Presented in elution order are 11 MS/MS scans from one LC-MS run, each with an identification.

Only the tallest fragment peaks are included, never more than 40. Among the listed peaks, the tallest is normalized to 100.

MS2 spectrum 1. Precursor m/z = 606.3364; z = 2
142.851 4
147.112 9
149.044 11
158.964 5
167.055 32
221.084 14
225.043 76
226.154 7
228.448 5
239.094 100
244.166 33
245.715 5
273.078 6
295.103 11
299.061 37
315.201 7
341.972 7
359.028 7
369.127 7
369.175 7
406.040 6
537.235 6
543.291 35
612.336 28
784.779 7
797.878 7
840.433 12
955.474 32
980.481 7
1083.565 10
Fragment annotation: [(147.112, "y1"), (244.166, "y2"), (315.201, "y3"), (612.336, "y6"), (840.433, "y8"), (955.474, "y9"), (1083.565, "y10"), (226.154, "y2-H2O"), (369.175, "int(PAEA)")]
Candidate sequences:
  KKDEVPAEAPK, 99%
Modified residues: none

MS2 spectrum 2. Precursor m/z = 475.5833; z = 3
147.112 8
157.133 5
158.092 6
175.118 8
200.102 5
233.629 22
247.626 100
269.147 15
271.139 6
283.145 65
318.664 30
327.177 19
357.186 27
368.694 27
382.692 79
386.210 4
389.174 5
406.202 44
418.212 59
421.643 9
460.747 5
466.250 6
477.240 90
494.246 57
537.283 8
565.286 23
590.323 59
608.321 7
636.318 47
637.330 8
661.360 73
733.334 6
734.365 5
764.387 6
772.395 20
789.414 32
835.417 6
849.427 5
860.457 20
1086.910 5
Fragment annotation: [(175.118, "y1"), (406.202, "y4"), (477.240, "y5"), (590.323, "y6"), (661.360, "y7"), (789.414, "y8"), (860.457, "y9"), (466.250, "y10^2"), (357.186, "b3"), (494.246, "b4"), (247.626, "b4^2"), (565.286, "b5"), (283.145, "b5^2"), (636.318, "b6"), (318.664, "b6^2"), (764.387, "b7"), (382.692, "b7^2"), (835.417, "b8"), (418.212, "b8^2"), (158.092, "y1-NH3"), (389.174, "y4-NH3"), (772.395, "y8-NH3"), (386.210, "y8-H2O^2"), (608.321, "a6"), (200.102, "int(AQ)"), (271.139, "int(AAQ)")]
Candidate sequences:
  RAEHAAQALASGSR, 99%
Modified residues: none

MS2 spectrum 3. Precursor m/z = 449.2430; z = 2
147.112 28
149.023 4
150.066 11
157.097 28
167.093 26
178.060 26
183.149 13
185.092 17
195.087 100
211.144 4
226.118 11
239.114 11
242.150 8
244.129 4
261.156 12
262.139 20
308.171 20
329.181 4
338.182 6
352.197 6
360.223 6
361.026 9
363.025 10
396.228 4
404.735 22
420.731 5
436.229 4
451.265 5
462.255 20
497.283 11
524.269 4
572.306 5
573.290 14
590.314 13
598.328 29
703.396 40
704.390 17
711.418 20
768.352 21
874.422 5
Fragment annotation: [(147.112, "y1"), (262.139, "y2"), (462.255, "y4"), (590.314, "y5"), (703.396, "y6"), (420.731, "y7^2"), (195.087, "b2"), (308.171, "b3"), (436.229, "b4"), (244.129, "y2-H2O"), (572.306, "y5-H2O"), (573.290, "y5-NH3"), (167.093, "a2"), (242.150, "int(IQ)"), (329.181, "int(IQS)")]
Candidate sequences:
  GHIQSLDK, 99%
Modified residues: none

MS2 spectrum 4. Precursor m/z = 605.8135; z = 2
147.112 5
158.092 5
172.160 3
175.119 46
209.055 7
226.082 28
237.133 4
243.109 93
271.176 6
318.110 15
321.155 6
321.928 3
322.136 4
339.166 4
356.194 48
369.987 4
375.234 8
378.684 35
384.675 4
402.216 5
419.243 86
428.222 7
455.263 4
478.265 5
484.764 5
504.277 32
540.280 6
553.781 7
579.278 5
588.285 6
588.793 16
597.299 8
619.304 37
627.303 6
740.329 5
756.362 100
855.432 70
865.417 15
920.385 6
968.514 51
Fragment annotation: [(175.119, "y1"), (375.234, "y3"), (504.277, "y4"), (619.304, "y5"), (756.362, "y6"), (378.684, "y6^2"), (855.432, "y7"), (428.222, "y7^2"), (968.514, "y8"), (484.764, "y8^2"), (243.109, "b2"), (356.194, "b3"), (455.263, "b4"), (158.092, "y1-NH3"), (540.280, "y9-NH3^2"), (226.082, "b2-NH3"), (339.166, "b3-NH3"), (597.299, "precursor-NH3^2"), (237.133, "int(VH)")]
Candidate sequences:
  NQLVHDETVR, 99%
Modified residues: none

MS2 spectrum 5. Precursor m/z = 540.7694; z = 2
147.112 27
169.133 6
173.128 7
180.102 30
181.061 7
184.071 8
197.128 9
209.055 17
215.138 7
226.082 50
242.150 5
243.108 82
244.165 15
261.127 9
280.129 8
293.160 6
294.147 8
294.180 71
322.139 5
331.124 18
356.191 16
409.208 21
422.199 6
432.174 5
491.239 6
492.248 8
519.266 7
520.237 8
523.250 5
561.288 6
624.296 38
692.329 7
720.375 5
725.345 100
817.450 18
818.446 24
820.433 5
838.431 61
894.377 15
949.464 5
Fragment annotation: [(147.112, "y1"), (294.180, "y2"), (409.208, "y3"), (624.296, "y5"), (725.345, "y6"), (838.431, "y7"), (243.108, "b2"), (356.191, "b3"), (520.237, "y4-NH3"), (949.464, "y8-NH3"), (226.082, "b2-NH3"), (197.128, "int(IT-H2O)"), (215.138, "int(IT)"), (242.150, "int(QI)"), (331.124, "int(SQD)"), (432.174, "int(TSQD)")]
Candidate sequences:
  NQITSQDFK, 99%
Modified residues: none

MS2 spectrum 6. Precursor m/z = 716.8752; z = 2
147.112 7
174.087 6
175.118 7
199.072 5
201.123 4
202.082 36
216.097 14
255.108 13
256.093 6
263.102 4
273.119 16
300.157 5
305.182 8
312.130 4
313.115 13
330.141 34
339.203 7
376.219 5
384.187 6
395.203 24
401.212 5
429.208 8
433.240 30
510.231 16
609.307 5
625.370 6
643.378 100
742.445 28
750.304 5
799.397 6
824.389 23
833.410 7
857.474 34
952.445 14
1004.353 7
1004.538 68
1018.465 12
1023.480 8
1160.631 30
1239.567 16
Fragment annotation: [(147.112, "y1"), (305.182, "y3"), (376.219, "y4"), (433.240, "y5"), (643.378, "y7"), (742.445, "y8"), (857.474, "y9"), (1004.538, "y10"), (1160.631, "y12"), (202.082, "b2"), (273.119, "b3"), (330.141, "b4"), (429.208, "b5"), (625.370, "y7-H2O"), (255.108, "b3-H2O"), (256.093, "b3-NH3"), (312.130, "b4-H2O"), (313.115, "b4-NH3"), (174.087, "a2"), (401.212, "a5"), (216.097, "int(SAG)"), (263.102, "int(FD)"), (339.203, "int(PIGA)")]
Candidate sequences:
  NSAGVFDVPIGAGTK, 99%
Modified residues: none

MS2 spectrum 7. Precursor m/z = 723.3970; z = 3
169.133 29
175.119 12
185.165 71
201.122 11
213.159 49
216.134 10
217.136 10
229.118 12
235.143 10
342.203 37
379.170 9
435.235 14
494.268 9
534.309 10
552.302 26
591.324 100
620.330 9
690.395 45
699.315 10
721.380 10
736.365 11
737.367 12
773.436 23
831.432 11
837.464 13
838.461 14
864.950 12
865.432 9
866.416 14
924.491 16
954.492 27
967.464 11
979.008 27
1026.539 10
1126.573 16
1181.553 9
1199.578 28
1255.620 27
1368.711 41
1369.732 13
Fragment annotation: [(175.119, "y1"), (435.235, "y3"), (534.309, "y4"), (591.324, "y5"), (690.395, "y6"), (837.464, "y7"), (924.491, "y8"), (1126.573, "y10"), (1255.620, "y11"), (1368.711, "y12"), (213.159, "b2"), (342.203, "b3"), (1026.539, "y19-NH3^2"), (185.165, "a2"), (201.122, "int(EV-CO)"), (216.134, "int(SK)"), (229.118, "int(EV)"), (838.461, "y7+i")]
Candidate sequences:
  VIEVGSSKLETTSFVGVYPR, 90%
Modified residues: none

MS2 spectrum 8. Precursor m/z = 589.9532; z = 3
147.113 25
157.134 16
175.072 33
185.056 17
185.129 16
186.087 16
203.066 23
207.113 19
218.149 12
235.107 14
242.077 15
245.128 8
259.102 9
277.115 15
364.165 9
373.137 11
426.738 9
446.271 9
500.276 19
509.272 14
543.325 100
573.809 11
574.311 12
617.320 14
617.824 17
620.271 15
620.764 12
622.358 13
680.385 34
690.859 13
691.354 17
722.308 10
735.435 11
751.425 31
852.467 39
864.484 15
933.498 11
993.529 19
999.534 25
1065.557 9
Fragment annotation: [(446.271, "y4"), (543.325, "y5"), (680.385, "y6"), (751.425, "y7"), (852.467, "y8"), (426.738, "y8^2"), (999.534, "y9"), (500.276, "y9^2"), (573.809, "y10^2"), (617.320, "y11^2"), (690.859, "y12^2"), (203.066, "b2"), (185.056, "b2-H2O"), (242.077, "b3-H2O"), (175.072, "a2"), (186.087, "int(GQ)"), (207.113, "int(FS-CO)"), (235.107, "int(FS)"), (574.311, "y10^2+i"), (617.824, "y11^2+i"), (691.354, "y12^2+i")]
Candidate sequences:
  DSGQFSFFTAHPGITR, 99%
Modified residues: none

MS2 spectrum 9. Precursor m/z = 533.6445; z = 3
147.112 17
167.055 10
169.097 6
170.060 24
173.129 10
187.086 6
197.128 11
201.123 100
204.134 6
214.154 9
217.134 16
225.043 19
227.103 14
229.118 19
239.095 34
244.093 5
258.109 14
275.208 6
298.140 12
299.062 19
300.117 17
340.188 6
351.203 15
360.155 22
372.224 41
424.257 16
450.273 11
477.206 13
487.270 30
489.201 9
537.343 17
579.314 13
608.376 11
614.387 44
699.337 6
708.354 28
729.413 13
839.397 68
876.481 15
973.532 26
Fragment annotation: [(147.112, "y1"), (275.208, "y2"), (614.387, "y5"), (729.413, "y6"), (876.481, "y7"), (973.532, "y8"), (487.270, "y8^2"), (424.257, "b4-H2O"), (537.343, "b5-H2O"), (608.376, "b6-H2O"), (214.154, "a2"), (340.188, "int(PEL)"), (360.155, "int(PFD)"), (699.337, "int(PFDPEL)")]
Candidate sequences:
  QLSLLAPFDPELKK, 90%
Modified residues: none
Further peaks fit a co-eluting peptide: DIMEEVGFK (2+, m/z 534.26): b2 229.118, y3 351.203, y4 450.273, b4 489.201, y5 579.314, y6 708.354, y7 839.397

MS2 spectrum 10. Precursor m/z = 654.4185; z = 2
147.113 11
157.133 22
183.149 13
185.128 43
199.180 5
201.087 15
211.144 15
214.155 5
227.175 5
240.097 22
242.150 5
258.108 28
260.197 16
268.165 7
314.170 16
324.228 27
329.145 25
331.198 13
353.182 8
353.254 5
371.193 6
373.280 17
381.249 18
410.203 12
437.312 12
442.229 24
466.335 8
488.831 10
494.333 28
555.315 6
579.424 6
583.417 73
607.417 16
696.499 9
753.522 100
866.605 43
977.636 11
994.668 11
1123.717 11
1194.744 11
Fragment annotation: [(147.113, "y1"), (260.197, "y2"), (373.280, "y3"), (583.417, "y5"), (696.499, "y6"), (753.522, "y7"), (866.605, "y8"), (994.668, "y9"), (1123.717, "y10"), (1194.744, "y11"), (185.128, "b2"), (314.170, "b3"), (442.229, "b4"), (555.315, "b5"), (977.636, "y9-NH3"), (157.133, "a2"), (183.149, "int(LP-CO)"), (199.180, "int(II-CO)"), (201.087, "int(AE)"), (211.144, "int(LP)"), (214.155, "int(QI-CO)"), (227.175, "int(II)"), (240.097, "int(EQ-H2O)"), (242.150, "int(QI)"), (258.108, "int(EQ)"), (268.165, "int(GLP)"), (324.228, "int(LPI)"), (329.145, "int(AEQ)"), (353.182, "int(EQI-H2O)"), (371.193, "int(EQI)"), (381.249, "int(IGLP)"), (437.312, "int(LPII)")]
Candidate sequences:
  IAEQIGLPIIIK, 99%
Modified residues: none

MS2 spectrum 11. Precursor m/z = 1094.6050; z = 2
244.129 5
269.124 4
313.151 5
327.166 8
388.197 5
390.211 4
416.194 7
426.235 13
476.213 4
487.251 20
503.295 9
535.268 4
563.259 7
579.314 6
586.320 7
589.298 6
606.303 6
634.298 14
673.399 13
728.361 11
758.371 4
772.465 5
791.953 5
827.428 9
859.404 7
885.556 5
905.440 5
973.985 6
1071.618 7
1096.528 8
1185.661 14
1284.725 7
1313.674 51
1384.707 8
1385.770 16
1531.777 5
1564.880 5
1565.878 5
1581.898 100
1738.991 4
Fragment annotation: [(390.211, "y3"), (503.295, "y4"), (673.399, "y6"), (772.465, "y7"), (885.556, "y8"), (1071.618, "y10"), (1185.661, "y11"), (1284.725, "y12"), (1385.770, "y13"), (1581.898, "y15"), (1564.880, "y15-NH3"), (589.298, "b6-H2O"), (1565.878, "y15-NH3+i")]
Candidate sequences:
  YSISGVPVTVNGELVGILTNR, 99%
Modified residues: none
Further peaks fit a co-eluting peptide: GSVPGGGFFAPPTIFGDVPGDAK (2+, m/z 1095.55): b3 244.129, y5 487.251, y6 586.320, y8 758.371, y9 905.440, y13 1313.674, y14 1384.707, y15 1531.777

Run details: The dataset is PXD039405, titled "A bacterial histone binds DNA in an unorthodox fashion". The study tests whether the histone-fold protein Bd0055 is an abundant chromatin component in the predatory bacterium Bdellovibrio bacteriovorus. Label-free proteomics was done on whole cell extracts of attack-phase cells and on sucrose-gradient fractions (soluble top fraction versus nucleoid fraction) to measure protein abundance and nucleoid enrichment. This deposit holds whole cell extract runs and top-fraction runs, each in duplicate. Recorded for this sample: organism: Bdellovibrio bacteriovorus; material: cells; extract: whole cell extract; method: Q Exactive, HCD, 120 min gradient. Proteins were digested with trypsin. Fragmentation was carried out by HCD.